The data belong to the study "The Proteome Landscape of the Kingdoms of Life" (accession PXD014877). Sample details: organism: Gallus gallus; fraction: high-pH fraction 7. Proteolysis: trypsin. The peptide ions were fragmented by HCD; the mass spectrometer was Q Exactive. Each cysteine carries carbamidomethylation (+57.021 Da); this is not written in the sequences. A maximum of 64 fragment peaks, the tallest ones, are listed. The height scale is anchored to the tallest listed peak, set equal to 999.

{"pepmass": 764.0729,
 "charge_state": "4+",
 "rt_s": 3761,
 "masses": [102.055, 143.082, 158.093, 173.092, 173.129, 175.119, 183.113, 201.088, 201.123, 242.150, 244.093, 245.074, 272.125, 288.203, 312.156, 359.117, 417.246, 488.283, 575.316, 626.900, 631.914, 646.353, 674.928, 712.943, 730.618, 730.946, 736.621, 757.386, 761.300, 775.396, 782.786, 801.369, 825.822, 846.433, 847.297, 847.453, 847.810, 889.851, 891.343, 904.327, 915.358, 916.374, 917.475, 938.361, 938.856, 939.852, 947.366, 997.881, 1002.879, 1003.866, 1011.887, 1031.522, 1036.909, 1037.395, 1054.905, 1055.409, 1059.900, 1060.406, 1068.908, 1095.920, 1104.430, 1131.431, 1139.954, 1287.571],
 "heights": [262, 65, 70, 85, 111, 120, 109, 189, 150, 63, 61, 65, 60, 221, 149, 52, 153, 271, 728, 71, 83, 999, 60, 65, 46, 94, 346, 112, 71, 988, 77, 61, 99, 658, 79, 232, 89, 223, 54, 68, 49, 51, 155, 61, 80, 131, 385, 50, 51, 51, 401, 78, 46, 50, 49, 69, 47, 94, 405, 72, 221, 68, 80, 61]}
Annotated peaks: 175.119 (y1 +R), 288.203 (y2 +L), 417.246 (y3 +E), 488.283 (y4 +A), 575.316 (y5 +S), 646.353 (y6 +A), 775.396 (y7 +E), 846.433 (y8 +A), 917.475 (y9 +A), 1031.522 (y10 +N), 201.123 (b2 +VT), 761.300 (b13 2+), 825.822 (b14 2+ +E), 889.851 (b15 2+ +Q), 947.366 (b16 2+ +D), 631.914 (b16 3+), 1011.887 (b17 2+ +E), 674.928 (b17 3+), 1068.908 (b18 2+ +N), 712.943 (b18 3+), 1104.430 (b19 2+ +A), 736.621 (b19 3+), 1139.954 (b20 2+ +A), 158.093 (y1-NH3), 757.386 (y7-H2O), 183.113 (b2-H2O), 312.156 (b3-H2O), 938.361 (b16-H2O 2+), 938.856 (b16-NH3 2+), 1002.879 (b17-H2O 2+), 1059.900 (b18-H2O 2+), 1095.920 (b19-NH3 2+), 1131.431 (b20-NH3 2+), 173.129 (a2), 143.082 (internal-AA), 173.092 (internal-AE-CO), 201.088 (internal-AE), 244.093 (internal-EN), 272.125 (internal-AAE), 359.117 (internal-DEN), 102.055 (E immonium), 1060.406 (b18-H2O 2+ isotope)
Assignment: VTEPM(+15.99)HAENEHDDEQDENAAEASAELR
How sure: 98%
Formula: C121H185N37O54S; Calculated mass: 3052.2588 Da; Mass error: +1.2 ppm; Intensity explained: 84%; Bond coverage: 15 of 26; Precursor neutral mass: 3052.262 Da; Specificity: one end was not made by the enzyme